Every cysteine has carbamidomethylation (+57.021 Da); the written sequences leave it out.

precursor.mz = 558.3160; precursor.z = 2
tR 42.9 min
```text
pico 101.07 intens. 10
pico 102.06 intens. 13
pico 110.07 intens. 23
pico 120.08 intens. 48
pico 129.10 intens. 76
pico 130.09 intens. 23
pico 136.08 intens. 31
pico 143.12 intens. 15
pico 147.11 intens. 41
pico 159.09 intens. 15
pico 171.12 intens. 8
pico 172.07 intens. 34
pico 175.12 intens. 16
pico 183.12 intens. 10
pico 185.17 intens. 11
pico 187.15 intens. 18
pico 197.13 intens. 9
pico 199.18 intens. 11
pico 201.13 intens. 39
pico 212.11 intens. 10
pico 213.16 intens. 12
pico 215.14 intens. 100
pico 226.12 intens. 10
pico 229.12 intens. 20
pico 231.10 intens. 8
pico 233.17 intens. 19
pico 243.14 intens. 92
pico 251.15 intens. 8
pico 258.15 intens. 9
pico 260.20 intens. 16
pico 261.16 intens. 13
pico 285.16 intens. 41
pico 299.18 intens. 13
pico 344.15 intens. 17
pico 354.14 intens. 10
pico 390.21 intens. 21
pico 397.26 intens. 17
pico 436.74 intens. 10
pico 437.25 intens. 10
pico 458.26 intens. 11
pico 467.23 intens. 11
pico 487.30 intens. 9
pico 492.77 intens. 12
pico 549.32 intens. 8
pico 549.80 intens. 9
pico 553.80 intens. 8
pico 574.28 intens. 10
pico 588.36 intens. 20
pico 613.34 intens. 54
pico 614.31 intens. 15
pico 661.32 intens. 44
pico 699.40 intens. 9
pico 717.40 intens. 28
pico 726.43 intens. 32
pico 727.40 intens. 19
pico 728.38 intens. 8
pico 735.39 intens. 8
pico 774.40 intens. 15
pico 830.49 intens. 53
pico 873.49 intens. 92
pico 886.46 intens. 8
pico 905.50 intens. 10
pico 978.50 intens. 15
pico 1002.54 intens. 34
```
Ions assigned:
mz,ion
147.11,y1 +K
260.20,y2 +L
397.26,y3 +H
613.34,y5 +SE
726.43,y6 +I
873.49,y7 +F
437.25,y7++
1002.54,y8 +E
243.14,b2 +IE
390.21,b3 +F
129.10,y1-H2O
130.09,y1-NH3
492.77,y8-H2O++
215.14,a2
549.80,precursor-NH3++
183.12,internal IS-H2O
201.13,internal IS
233.17,internal FI-CO
251.15,internal HL
261.16,internal FI
354.14,internal SEH
467.23,internal ISEH
102.06,imm E
110.07,imm H
120.08,imm F
Ranked matches:
- IEFISEHLK 0.99
PTMs: none; Formula: C52H82N12O15; Calculated monoisotopic mass: 1114.6023 Da; Precursor error: +13.6 ppm; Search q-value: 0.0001; Protein: Glycoside hydrolase family 1 protein (RAK27_00820, A0AAW9JNN0); Location: 390-398
Likely also present: NGIIETGLAAR, charge 2, m/z 557.82; its peaks: b2 172.07, y1 175.12, b3 285.16, y5 487.30, y6 588.36, y7 717.40, y8 830.49

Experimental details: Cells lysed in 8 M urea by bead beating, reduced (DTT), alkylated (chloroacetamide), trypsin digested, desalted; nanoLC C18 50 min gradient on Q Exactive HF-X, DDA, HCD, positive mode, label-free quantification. Sample conditions: material: bacterial cells; medium: meat simulation medium; time: exponential growth phase. The proteins had been digested by trypsin. For these measurements the instrument was Q Exactive HF-X and fragmentation was done by HCD.